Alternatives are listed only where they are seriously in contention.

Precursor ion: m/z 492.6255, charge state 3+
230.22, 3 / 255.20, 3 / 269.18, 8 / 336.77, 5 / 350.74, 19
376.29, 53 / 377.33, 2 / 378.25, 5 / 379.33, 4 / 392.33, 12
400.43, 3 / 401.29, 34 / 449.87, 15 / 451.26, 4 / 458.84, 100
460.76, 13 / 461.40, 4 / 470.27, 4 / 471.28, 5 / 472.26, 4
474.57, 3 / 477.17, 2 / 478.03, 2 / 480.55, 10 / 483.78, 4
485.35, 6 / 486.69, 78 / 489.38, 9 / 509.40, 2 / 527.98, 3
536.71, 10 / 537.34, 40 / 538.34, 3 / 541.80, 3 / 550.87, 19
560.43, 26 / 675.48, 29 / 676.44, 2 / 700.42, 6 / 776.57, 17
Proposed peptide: [TMT6plex]-LGHYTDAIK[TMT6plex]
Match confidence: 0.99
Calculated monoisotopic mass: 1474.8550 Da; Bonds covered: 7 of 8; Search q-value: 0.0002; Organism: Homo sapiens; Measured neutral mass: 1474.855 Da; Residues whose order the peaks leave open: L1-G2
Identified fragments: 269.18 is b3²⁺; 350.74 is b4²⁺; 376.29 is y1; 377.33 is y1 13C; 392.33 is b5-H2O²⁺; 400.43 is b2; 401.29 is b5²⁺; 449.87 is b6-H2O²⁺; 458.84 is b6²⁺; 470.27 is y6²⁺; 486.69 is p-H2O³⁺; 489.38 is y2; 509.40 is a3; 537.34 is b3; 538.34 is b3 13C; 550.87 is b8²⁺; 560.43 is y3; 675.48 is y4; 676.44 is y4 13C; 700.42 is b4; 776.57 is y5

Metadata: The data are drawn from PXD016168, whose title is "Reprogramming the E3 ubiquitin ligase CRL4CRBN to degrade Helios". In terms of species, the sample is from Homo sapiens. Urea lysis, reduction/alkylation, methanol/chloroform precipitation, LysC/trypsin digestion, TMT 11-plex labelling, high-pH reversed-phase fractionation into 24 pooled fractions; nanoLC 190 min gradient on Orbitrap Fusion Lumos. Conditions of this sample: run type: fraction series; strain: Jurkat; material: cells; health: T-cell acute lymphoblastic leukemia cell line; time: 4 hours; tmt channels: vehicle (DMSO) x3, ALV1 1 µM, ALV2 1 µM; fraction: 9. The peptides come from proteins digested with trypsin. Instrument: Orbitrap Fusion Lumos, CID. Fragment tolerance: 0.5 m/z.